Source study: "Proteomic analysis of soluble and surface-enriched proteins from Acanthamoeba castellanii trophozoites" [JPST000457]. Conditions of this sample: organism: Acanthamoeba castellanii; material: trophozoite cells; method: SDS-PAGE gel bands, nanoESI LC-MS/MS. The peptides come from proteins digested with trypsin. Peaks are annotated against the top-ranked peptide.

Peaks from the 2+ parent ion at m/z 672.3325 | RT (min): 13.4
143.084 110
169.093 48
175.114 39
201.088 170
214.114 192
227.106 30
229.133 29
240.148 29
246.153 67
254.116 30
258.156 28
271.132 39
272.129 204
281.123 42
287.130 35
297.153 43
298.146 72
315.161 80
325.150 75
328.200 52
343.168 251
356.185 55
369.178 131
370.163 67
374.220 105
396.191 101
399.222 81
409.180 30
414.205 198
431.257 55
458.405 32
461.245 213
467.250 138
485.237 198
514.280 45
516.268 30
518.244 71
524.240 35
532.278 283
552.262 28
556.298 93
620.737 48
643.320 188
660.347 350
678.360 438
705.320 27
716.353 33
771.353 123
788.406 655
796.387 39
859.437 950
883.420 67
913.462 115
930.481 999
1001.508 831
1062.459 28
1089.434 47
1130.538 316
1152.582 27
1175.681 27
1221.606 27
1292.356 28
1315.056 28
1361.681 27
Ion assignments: -
Peptide candidates: no reliable match
Measured neutral mass: 1342.650 Da